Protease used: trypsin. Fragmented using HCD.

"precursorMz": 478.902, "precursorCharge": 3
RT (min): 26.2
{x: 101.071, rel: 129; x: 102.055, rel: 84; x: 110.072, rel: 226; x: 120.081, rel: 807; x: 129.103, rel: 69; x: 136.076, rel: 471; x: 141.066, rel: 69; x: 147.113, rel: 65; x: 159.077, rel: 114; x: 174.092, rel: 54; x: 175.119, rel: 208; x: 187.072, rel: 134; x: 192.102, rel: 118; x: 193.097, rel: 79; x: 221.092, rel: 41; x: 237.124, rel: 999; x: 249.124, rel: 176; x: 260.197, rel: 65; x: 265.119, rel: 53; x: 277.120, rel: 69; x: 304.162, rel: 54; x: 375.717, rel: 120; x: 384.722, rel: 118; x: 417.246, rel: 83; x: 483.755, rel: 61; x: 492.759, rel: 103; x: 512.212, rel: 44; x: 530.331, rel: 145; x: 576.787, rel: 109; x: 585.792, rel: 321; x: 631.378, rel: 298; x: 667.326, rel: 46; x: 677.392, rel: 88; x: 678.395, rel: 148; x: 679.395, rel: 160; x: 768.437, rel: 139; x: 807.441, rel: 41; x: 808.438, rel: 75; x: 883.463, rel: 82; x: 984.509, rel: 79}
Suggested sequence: TYGETDHTLLER, near certain
Formula: C61H95N17O23
Matched intensity: 66%
Neutral mass: 1433.684 Da
Residues the ladder does not order: G3-E4
Marked peaks: immonium E 102.055, immonium H 110.072, immonium Y 136.076, internal GE-CO 159.077, y1 175.119, internal GE 187.072, internal YG-CO 193.097, internal YG 221.092, a2 237.124, b2 265.119, y2 304.162, y6-H2O(2+) 375.717, y6(2+) 384.722, y3 417.246, y8-H2O(2+) 483.755, y8(2+) 492.759, y4 530.331, y10-H2O(2+) 576.787, y10(2+) 585.792, y5 631.378, y11(2+) 667.326, y6 768.437, y7 883.463, y8 984.509